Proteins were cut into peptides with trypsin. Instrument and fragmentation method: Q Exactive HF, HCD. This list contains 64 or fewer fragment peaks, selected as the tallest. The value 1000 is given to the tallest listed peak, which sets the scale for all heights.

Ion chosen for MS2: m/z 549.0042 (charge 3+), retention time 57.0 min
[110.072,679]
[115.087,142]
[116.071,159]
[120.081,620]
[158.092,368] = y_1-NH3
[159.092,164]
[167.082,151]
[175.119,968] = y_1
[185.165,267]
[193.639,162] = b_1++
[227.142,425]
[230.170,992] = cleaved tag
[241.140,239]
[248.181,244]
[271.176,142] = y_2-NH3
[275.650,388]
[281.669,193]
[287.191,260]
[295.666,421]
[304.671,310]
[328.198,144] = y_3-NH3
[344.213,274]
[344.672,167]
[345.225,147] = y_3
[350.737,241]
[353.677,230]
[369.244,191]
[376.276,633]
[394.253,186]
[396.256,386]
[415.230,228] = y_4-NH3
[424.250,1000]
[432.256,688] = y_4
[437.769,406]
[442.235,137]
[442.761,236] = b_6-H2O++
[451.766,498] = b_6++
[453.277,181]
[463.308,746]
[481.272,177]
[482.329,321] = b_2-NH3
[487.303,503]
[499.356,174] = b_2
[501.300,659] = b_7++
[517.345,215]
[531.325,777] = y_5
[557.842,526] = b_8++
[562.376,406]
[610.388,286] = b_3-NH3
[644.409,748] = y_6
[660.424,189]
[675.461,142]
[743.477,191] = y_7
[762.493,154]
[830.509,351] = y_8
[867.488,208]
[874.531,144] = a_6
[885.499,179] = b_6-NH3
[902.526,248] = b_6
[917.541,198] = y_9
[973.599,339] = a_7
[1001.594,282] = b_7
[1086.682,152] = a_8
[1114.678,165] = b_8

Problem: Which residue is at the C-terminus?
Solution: Arginine, i.e. R.

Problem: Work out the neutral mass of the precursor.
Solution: Computed: 1643.991 Da. Method: (m/z − 1.00728) × 3.

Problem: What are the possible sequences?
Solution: (+229.16)-RLQTSSVLVSGLR
Match confidence: 0.99
Other contenders: none

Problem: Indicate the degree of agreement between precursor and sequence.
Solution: The m/z calculates to 549.0035, so the error is +1.4 ppm.

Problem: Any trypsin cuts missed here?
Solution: The sequence shows 1: after R1.